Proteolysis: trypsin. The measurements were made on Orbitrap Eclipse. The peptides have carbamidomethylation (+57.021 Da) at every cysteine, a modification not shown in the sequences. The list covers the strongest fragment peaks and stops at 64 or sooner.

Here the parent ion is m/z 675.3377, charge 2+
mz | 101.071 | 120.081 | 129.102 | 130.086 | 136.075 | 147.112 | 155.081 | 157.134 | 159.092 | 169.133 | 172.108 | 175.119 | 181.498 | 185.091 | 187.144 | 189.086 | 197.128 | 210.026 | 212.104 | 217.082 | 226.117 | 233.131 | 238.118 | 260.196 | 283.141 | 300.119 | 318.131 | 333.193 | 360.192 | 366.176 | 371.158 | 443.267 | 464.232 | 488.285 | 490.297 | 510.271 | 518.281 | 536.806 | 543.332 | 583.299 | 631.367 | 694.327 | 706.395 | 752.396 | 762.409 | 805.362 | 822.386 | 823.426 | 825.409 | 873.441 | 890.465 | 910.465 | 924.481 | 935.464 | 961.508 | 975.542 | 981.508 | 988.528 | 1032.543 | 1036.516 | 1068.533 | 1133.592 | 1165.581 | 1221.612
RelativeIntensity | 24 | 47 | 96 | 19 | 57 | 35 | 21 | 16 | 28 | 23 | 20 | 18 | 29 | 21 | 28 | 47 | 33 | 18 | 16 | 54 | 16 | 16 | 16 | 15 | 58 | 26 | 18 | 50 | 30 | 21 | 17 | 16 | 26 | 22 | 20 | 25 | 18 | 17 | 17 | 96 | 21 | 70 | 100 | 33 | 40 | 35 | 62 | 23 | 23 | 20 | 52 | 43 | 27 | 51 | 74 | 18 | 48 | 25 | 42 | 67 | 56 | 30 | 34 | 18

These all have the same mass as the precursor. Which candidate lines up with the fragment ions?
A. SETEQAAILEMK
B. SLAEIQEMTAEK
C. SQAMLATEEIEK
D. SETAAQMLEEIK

Candidate D: SETAAQMLEEIK. Matching b and y ions: 5 for A, 1 for B, 2 for C and 11 for D.

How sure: high
Fragment assignments: 129.102 y(1)-H2O | 961.508 y(8) | 217.082 b(2) | 890.465 y(7) | 189.086 a(2) | 1032.543 y(9) | 762.409 y(6) | 147.112 y(1) | 1133.592 y(10) | 300.119 b(3)-H2O | 101.071 Q immonium | 631.367 y(5) | 873.441 y(7)-NH3 | 130.086 y(1)-NH3 | 318.131 b(3) | 518.281 y(4) | 371.158 b(4)-H2O | 260.196 y(2)
Apparently also in the isolation window: ALPSASAFDLTTR (2+), giving 175.119 y(1) | 490.297 y(4) | 752.396 y(6) | 823.426 y(7) | 910.465 y(8) | 981.508 y(9) | 1068.533 y(10) | 1165.581 y(11)